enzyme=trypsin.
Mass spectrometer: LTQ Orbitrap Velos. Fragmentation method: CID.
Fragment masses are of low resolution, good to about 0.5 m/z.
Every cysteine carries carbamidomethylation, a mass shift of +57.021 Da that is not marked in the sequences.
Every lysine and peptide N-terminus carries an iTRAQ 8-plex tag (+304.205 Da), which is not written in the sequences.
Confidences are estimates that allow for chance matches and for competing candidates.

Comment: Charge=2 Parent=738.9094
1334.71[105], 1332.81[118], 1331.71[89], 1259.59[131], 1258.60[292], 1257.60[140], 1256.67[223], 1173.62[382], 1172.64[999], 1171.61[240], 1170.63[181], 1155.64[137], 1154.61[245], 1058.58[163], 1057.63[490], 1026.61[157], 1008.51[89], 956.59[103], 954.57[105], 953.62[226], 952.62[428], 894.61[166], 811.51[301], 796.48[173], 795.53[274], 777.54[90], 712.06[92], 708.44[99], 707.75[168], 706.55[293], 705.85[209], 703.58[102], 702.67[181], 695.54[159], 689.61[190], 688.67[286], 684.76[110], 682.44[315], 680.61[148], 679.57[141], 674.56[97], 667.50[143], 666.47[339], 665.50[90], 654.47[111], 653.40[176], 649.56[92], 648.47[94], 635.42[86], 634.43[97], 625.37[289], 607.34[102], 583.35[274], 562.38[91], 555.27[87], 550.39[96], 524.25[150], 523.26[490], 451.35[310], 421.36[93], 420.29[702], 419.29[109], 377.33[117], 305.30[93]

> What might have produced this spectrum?
DYVESQK
Confidence: high

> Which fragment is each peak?
451.35 -> y1, 666.47 -> y3, 795.53 -> y4, 894.61 -> y5, 1057.63 -> y6, 420.29 -> b1, 583.35 -> b2, 682.44 -> b3, 811.51 -> b4, 1026.61 -> b6, 562.38 -> y2-17, 648.47 -> y3-18, 1008.51 -> b6-18, 555.27 -> a2, 421.36 -> b1 iso1, 667.50 -> y3 iso1, 796.48 -> y4 iso1, 1058.58 -> y6 iso1